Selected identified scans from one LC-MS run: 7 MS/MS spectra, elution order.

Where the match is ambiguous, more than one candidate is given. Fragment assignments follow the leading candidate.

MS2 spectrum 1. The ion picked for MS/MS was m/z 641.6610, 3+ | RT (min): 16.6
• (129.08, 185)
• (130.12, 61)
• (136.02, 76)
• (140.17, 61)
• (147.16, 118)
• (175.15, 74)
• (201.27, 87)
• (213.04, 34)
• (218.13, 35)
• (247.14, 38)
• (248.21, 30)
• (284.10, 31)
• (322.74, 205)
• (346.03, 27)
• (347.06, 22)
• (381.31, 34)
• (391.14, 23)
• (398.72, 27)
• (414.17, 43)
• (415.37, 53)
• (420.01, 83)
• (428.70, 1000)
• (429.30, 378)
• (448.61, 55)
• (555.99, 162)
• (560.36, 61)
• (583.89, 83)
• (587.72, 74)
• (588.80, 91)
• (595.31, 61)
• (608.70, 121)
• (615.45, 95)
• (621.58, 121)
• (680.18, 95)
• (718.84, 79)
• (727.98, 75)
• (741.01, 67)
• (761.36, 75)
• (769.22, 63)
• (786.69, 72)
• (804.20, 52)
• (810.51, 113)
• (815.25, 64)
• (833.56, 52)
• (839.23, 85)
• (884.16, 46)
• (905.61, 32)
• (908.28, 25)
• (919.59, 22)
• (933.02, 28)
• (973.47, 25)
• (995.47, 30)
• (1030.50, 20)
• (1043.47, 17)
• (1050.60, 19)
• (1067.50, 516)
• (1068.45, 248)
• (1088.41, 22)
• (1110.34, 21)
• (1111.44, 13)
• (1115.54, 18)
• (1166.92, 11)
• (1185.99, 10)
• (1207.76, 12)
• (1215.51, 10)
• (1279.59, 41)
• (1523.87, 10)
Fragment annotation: 175.15 -> y1 +R | 322.74 -> y5²⁺ | 769.22 -> y14²⁺ | 833.56 -> y15²⁺ +E | 555.99 -> y15³⁺ | 1067.50 -> b11 | 1279.59 -> b13 +PD | 761.36 -> b15²⁺ +LE | 583.89 -> b17³⁺ +RA | 420.01 -> b9-NH3²⁺ or y7-H2O²⁺ | 428.70 -> b9²⁺ or y7²⁺ | 839.23 -> b16²⁺ or y7-NH3
Leading candidate: AADERGLAAPDPDLERAR
ID confidence: 90%
PTMs: none; Error: +0.3 ppm; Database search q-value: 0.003; Residues the ladder does not order: A1-D3, R5-D11, P12-D13, L14-E15, R16-A17

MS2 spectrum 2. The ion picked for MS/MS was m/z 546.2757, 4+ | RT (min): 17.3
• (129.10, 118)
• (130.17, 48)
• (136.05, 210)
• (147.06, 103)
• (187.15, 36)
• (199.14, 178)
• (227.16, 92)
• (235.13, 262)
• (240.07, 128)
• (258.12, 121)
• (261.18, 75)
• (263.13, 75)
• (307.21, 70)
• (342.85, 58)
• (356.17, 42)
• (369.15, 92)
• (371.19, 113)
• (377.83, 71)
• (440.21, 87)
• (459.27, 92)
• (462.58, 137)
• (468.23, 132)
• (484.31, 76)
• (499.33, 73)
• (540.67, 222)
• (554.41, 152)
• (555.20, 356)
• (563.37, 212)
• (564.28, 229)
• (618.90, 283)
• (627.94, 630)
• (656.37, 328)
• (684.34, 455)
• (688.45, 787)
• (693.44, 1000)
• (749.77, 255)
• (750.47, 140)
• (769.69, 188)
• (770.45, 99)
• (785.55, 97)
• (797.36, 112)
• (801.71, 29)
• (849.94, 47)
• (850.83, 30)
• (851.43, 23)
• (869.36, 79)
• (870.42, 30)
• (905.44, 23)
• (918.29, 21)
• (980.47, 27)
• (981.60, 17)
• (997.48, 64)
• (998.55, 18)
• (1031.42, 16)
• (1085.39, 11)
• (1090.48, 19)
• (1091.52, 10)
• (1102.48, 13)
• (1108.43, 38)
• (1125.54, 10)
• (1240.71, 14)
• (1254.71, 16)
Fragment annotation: 147.06 -> y1 +K | 371.19 -> y3 +SH | 468.23 -> y4 +P | 235.13 -> y4²⁺ | 555.20 -> y5 +S | 377.83 -> y7²⁺ +AK | 869.36 -> y8 +D | 997.48 -> y9 +Q | 499.33 -> y9²⁺ | 1125.54 -> y10 +Q | 563.37 -> y10²⁺ | 627.94 -> y11²⁺ +E | 693.44 -> y12²⁺ +M | 462.58 -> y12³⁺ | 749.77 -> y13²⁺ +L | 785.55 -> y14²⁺ +A | 849.94 -> y15²⁺ +E | 227.16 -> b2 +LL | 356.17 -> b3 +E | 484.31 -> b4 +Q | 307.21 -> b5²⁺ +E | 684.34 -> b6 +A | 797.36 -> b7 +L | 750.47 -> b13²⁺ | 129.10 -> y1-H2O | 851.43 -> y8-H2O | 980.47 -> y9-NH3 | 1108.43 -> y10-NH3 | 554.41 -> y10-H2O²⁺ | 618.90 -> y11-H2O²⁺ | 199.14 -> a2 | 656.37 -> a6 | 870.42 -> y8 13C | 981.60 -> y9-NH3 13C | 998.55 -> y9 13C
Leading candidate: LLEQEALMEQQDAKSPSHK
ID confidence: 99%
PTMs: none; Error: +0.1 ppm; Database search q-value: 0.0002; Residues the ladder does not order: S17-H18

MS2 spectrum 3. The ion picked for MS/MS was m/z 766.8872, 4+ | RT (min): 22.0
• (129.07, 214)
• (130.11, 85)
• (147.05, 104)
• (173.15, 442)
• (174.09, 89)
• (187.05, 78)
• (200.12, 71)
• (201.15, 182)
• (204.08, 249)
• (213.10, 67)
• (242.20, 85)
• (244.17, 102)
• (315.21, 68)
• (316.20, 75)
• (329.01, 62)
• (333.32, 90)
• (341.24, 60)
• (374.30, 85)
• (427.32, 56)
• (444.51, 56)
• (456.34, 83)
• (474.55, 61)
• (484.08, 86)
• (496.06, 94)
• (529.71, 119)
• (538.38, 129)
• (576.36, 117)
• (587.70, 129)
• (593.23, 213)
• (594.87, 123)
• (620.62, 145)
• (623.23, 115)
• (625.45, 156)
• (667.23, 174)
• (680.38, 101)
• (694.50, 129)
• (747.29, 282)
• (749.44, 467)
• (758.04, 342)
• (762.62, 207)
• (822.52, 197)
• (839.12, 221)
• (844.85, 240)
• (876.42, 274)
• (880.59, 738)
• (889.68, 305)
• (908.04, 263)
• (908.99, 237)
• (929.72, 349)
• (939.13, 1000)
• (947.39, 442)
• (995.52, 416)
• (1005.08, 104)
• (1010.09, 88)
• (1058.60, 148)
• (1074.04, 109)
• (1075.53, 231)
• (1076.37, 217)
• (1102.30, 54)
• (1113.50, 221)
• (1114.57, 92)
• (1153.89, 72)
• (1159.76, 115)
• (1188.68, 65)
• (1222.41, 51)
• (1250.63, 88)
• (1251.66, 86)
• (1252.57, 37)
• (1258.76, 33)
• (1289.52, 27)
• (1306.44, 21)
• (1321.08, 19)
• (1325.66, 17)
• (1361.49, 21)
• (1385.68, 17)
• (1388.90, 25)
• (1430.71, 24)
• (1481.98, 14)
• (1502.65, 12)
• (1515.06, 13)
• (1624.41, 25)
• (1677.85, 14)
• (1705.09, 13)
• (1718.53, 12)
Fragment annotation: 147.05 -> y1 +K | 204.08 -> y2 +G | 747.29 -> y7 | 374.30 -> y7²⁺ | 876.42 -> y8 +E | 947.39 -> y9 +A | 1075.53 -> y10 +Q | 1188.68 -> y11 +I | 594.87 -> y11²⁺ | 908.04 -> y17²⁺ | 1005.08 -> y19²⁺ +GH | 341.24 -> b3 +RAL | 1113.50 -> b12 | 1250.63 -> b13 +H | 839.12 -> b17²⁺ | 889.68 -> b18²⁺ +T | 593.23 -> b18³⁺ | 939.13 -> b19²⁺ +V | 995.52 -> b20²⁺ +I | 1159.76 -> b23²⁺ +QAE | 187.05 -> y2-NH3 | 315.21 -> y3-H2O | 316.20 -> y3-NH3 | 667.23 -> b7-NH3 | 880.59 -> b18-H2O²⁺ | 200.12 -> a2 | 129.07 -> a1 or y1-H2O | 762.62 -> p-H2O⁴⁺ | 1114.57 -> b12 13C | 1251.66 -> b13 13C
Leading candidate: RALSQAGEATAGHPEEATVIQAESQAKEGK
ID confidence: 99%
PTMs: none; Error: -0.8 ppm; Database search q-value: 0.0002; Residues the ladder does not order: R1-L3, S4-A11, P14-A17, S24-E28

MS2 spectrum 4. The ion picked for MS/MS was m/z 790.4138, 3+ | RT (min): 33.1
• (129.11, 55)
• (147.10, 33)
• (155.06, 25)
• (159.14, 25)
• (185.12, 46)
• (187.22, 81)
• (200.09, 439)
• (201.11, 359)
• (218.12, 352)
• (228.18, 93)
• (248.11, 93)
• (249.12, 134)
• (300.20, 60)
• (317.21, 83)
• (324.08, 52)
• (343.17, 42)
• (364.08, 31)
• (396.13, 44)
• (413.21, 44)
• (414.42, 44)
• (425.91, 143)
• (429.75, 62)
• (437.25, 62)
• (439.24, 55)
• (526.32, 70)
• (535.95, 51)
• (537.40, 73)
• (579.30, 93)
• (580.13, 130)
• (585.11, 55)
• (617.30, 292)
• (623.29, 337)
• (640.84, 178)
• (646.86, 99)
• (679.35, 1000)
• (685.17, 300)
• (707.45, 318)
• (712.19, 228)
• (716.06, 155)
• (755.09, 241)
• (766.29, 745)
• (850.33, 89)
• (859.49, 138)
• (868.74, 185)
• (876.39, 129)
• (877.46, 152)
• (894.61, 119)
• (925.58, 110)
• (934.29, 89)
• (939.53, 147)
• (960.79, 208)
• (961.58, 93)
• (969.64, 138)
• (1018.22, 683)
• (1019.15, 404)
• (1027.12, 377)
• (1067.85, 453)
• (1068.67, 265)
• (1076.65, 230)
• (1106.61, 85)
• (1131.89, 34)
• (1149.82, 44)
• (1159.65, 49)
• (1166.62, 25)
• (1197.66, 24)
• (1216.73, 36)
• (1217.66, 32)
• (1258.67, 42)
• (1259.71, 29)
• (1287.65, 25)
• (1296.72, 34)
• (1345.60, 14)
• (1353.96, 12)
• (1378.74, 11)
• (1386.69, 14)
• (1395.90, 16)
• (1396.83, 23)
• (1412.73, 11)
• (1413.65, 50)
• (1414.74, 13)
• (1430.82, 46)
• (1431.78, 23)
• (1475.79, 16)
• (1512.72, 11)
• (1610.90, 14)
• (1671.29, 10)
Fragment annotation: 218.12 -> y2 +QA | 317.21 -> y3 +V | 939.53 -> y9 | 1149.82 -> y11 +PL | 1378.74 -> y13 +KT | 1475.79 -> y14 +P | 413.21 -> b3 +QHF | 894.61 -> b7 | 1430.82 -> b12 | 716.06 -> b12²⁺ | 934.29 -> b16²⁺ | 623.29 -> b16³⁺ | 969.64 -> b17²⁺ +A | 646.86 -> b17³⁺ | 1027.12 -> b18²⁺ +D | 685.17 -> b18³⁺ | 1076.65 -> b19²⁺ +V | 200.09 -> y2-H2O | 300.20 -> y3-NH3 | 248.11 -> b2-H2O | 249.12 -> b2-NH3 | 396.13 -> b3-NH3 | 876.39 -> b7-H2O | 1413.65 -> b12-NH3 | 868.74 -> b15-H2O²⁺ | 960.79 -> b17-H2O²⁺ | 1018.22 -> b18-H2O²⁺ | 1067.85 -> b19-H2O²⁺ | 877.46 -> b15²⁺ or b7-NH3 | 1414.74 -> b12-NH3 13C | 1431.78 -> b12 13C
Leading candidate: QHFESKHPKTPLPPELADVQA
ID confidence: 99%
PTMs: none; Error: +0.9 ppm; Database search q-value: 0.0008; Residues the ladder does not order: Q1-F3, E4-H7, K9-T10, P11-L12, P13-L16, Q20-A21

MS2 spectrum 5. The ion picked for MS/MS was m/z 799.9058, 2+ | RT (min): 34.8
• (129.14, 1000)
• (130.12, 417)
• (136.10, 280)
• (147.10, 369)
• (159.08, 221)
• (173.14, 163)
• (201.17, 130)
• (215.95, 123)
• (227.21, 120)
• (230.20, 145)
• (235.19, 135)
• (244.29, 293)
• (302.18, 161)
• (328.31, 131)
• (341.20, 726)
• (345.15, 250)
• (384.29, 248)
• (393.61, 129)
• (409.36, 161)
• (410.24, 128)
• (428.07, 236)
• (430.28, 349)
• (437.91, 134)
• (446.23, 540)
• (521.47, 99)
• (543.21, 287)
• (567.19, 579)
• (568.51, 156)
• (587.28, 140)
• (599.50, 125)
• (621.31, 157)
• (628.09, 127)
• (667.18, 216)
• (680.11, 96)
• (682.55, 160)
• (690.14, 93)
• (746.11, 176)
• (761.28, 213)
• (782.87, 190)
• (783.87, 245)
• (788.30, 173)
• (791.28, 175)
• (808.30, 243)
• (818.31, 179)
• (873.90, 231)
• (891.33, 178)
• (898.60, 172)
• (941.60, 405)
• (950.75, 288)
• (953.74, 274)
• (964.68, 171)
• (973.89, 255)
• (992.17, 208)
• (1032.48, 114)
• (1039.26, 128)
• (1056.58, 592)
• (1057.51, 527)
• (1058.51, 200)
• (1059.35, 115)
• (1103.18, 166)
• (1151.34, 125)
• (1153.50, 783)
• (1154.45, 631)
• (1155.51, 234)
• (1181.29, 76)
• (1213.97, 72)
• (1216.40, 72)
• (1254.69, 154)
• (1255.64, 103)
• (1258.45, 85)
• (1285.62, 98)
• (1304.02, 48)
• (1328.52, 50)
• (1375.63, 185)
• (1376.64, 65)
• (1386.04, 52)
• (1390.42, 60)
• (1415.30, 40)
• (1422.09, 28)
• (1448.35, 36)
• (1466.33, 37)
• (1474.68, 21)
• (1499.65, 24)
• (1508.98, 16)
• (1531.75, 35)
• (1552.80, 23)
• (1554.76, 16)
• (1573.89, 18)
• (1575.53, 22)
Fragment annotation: 147.10 -> y1 +K | 244.29 -> y2 +P | 341.20 -> y3 +P | 567.19 -> y5 +PE | 941.60 -> y9 | 1056.58 -> y10 +D | 1153.50 -> y11 +P | 1254.69 -> y12 +T | 628.09 -> y12²⁺ | 345.15 -> b3 +TDK | 446.23 -> b4 +T | 543.21 -> b5 +P | 1032.48 -> b10 | 1258.45 -> b12 +PE | 129.14 -> y1-H2O | 227.21 -> y2-NH3 | 328.31 -> b3-NH3 | 428.07 -> b4-H2O | 1154.45 -> y11 13C | 1255.64 -> y12 13C
Leading candidate: TDKTPDGFAVPEPPK
ID confidence: 99%
PTMs: none; Error: -1.1 ppm; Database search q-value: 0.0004; Residues the ladder does not order: T1-K3, G7-V10, P11-E12

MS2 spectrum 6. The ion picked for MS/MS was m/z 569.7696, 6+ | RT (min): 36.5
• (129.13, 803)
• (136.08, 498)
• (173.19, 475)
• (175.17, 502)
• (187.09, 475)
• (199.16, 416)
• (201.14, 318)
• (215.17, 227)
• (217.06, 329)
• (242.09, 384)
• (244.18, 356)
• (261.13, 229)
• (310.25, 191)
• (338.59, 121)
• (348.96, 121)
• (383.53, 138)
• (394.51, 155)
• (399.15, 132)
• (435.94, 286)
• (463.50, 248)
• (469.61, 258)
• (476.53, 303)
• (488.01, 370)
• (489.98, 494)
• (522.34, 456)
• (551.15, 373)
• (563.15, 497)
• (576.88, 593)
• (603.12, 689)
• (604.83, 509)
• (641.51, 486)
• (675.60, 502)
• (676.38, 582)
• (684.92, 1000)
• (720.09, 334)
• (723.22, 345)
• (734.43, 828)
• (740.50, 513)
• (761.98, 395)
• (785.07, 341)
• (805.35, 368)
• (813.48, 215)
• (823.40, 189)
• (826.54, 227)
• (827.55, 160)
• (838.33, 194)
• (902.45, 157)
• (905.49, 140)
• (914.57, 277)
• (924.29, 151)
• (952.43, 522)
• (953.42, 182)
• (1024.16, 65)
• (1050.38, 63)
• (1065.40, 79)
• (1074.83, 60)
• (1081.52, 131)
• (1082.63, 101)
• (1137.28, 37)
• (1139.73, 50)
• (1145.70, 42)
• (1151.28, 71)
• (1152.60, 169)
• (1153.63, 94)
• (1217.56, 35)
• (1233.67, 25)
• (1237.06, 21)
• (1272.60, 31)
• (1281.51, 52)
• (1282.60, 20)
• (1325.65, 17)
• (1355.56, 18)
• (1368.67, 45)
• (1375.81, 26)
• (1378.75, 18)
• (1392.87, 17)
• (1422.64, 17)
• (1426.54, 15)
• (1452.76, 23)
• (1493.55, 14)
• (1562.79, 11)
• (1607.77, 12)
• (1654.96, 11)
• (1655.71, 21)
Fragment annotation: 175.17 -> y1 +R | 676.38 -> y5 | 338.59 -> y5²⁺ | 805.35 -> y6 +E | 952.43 -> y7 +F | 1081.52 -> y8 +E | 1152.60 -> y9 +A | 576.88 -> y9²⁺ | 1281.51 -> y10 +E | 641.51 -> y10²⁺ | 1368.67 -> y11 +S | 684.92 -> y11²⁺ | 785.07 -> y13²⁺ +TV | 1655.71 -> y14 +S | 604.83 -> b11²⁺ | 522.34 -> b15³⁺ | 242.09 -> b3-H2O | 914.57 -> b18-H2O²⁺ | 734.43 -> b14²⁺ or y12²⁺ | 136.08 -> imm(Y) | 953.42 -> y7 13C | 1082.63 -> y8 13C | 1153.63 -> y9 13C | 1282.60 -> y10 13C
Leading candidate: ASTPYNHHGSRDSGPPPSTVSEAEFEEIMKR
ID confidence: 90%
PTMs: none; Error: -0.1 ppm; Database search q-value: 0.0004; Residues the ladder does not order: A1-R11, D12-P15, T19-V20, E27-K30

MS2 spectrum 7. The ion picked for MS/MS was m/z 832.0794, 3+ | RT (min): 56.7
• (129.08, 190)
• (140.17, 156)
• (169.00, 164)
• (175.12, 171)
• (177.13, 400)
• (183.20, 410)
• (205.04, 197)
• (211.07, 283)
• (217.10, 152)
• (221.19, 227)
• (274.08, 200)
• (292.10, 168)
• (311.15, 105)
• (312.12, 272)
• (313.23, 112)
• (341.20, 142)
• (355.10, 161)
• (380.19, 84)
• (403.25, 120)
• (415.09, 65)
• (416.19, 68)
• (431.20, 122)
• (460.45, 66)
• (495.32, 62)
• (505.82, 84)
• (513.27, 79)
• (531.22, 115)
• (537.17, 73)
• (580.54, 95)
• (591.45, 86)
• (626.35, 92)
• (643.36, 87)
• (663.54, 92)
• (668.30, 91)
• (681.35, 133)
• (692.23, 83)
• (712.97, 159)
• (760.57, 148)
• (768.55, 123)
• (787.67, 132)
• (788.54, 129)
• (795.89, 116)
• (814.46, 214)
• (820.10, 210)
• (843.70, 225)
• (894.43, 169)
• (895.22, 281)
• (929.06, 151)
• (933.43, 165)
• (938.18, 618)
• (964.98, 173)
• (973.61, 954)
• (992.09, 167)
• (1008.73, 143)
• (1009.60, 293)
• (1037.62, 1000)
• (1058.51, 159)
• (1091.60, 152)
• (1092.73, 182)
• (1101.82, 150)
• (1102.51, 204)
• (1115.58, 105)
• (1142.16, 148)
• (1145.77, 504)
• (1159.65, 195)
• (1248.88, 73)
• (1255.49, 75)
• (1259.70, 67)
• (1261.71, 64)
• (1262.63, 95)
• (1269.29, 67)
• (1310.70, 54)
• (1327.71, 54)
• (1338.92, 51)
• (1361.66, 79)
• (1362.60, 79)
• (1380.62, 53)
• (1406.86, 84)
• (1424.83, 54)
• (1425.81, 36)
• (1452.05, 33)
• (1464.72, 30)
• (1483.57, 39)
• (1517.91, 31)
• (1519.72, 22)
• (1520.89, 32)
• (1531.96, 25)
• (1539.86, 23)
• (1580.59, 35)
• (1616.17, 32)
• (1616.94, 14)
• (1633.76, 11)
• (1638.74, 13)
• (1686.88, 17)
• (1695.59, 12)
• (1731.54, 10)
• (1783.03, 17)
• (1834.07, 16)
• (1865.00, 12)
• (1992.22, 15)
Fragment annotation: 591.45 -> y5 | 933.43 -> y8 +DRA | 1261.71 -> y11 +SLK | 1424.83 -> y12 +Y | 712.97 -> y12²⁺ | 1539.86 -> y13 +D | 1686.88 -> y14 +F | 894.43 -> y15²⁺ +T | 938.18 -> y16²⁺ +S | 973.61 -> y17²⁺ +A | 1037.62 -> y19²⁺ +GA | 692.23 -> y19³⁺ | 1102.51 -> y20²⁺ +E | 1145.77 -> y21²⁺ +S | 205.04 -> b2 +GF | 292.10 -> b3 +S | 129.08 -> y1-H2O | 929.06 -> y16-H2O²⁺ | 274.08 -> b3-H2O | 403.25 -> b4-H2O | 992.09 -> b19-H2O²⁺ | 177.13 -> a2 | 531.22 -> b6-H2O or y9²⁺ | 1425.81 -> y12 13C
Leading candidate: GFSEGAASTFDYSLKDRAPFTVK
ID confidence: 99%
PTMs: none; Error: -0.5 ppm; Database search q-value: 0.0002; Residues the ladder does not order: G1-F2, G5-A6, S13-K15, D16-A18, P19-K23

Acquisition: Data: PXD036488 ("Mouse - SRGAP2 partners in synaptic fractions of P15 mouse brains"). The sample was prepared from Mus musculus. The study identifies proteins that form complexes with SRGAP2 in developing synapses. Recorded for this sample: strain: Swiss; material: brain synaptic membrane fraction; time: postnatal day 15; extract: co-immunoprecipitation, on-bead tryptic digest. The sample was digested using trypsin. Acquired on Orbitrap Fusion with HCD. Fragment m/z values are accurate only to about 0.5.